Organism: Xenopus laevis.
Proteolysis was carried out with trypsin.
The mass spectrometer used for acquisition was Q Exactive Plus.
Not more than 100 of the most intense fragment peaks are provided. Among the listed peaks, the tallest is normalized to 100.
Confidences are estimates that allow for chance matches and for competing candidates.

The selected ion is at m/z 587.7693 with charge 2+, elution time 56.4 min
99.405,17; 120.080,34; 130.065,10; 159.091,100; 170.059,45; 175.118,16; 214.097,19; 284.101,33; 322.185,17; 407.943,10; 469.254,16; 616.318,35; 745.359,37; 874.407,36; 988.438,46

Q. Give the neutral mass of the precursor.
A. The expression (m/z − 1.00728) × 2 evaluates to 1173.524 Da.

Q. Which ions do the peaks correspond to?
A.
ion	m/z
imm(F)	120.08
imm(W)	159.09
y(1)	175.12
b(2)-NH3	284.10
y(2)	322.19
y(3)	469.25
y(4)	616.32
y(5)	745.36
y(6)	874.41
y(7)	988.44

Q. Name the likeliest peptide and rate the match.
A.
  WNEEFFFR 99%

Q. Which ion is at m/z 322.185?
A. You are looking at y(2) at m/z 322.185, which corresponds to the last 2 residues (FR), charge 1+.

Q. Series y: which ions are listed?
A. y1, y2, y3, y4, y5, y6 and y7.

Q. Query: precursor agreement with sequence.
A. -0.3 ppm, based on a calculated m/z of 587.7694.